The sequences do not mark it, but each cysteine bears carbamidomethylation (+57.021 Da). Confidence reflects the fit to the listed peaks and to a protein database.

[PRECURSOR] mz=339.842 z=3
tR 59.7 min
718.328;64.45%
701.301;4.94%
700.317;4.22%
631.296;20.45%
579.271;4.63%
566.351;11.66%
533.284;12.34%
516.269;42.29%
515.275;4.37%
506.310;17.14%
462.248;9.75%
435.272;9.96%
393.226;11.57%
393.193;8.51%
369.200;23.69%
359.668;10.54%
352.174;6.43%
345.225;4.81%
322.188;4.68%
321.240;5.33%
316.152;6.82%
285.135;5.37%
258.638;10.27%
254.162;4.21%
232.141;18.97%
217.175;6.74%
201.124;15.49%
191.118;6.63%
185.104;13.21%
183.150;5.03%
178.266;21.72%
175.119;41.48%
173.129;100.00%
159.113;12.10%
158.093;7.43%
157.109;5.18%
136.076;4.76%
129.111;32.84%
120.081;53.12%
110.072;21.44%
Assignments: y1 +R 175.119; y2 +G 232.141; y3 +H 369.200; y3++ 185.104; y4 +F 516.269; y4++ 258.638; y5 +D 631.296; y5++ 316.152; y6 +S 718.328; y6++ 359.668; y1-H2O 157.109; y1-NH3 158.093; y3-NH3 352.174; y6-H2O 700.317; y6-NH3 701.301; a2 159.113; int(SL-CO) 173.129; int(SL) 201.124; int(FH) 285.135; H immonium 110.072; F immonium 120.081
Suggested sequence: VSLSDFHGR
Match confidence: very strong
Other possibilities: nothing close
Molecular formula: C44H68N14O14; Calculated mass: 1016.5039 Da; Explained intensity: 72%; Cleavages seen: 6 of 8; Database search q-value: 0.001; Organism: Rhizobium etli; Observed mass: 1016.504 Da

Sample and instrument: Species of origin: Rhizobium etli CFN 42. Experimental condition: strain: CFN42; material: free-living cells; setting: free-living culture; time: 6 h growth; medium: minimal medium with ammonium chloride and succinate. Proteolysis: trypsin. The peptide ions were fragmented by HCD; the mass spectrometer was LTQ.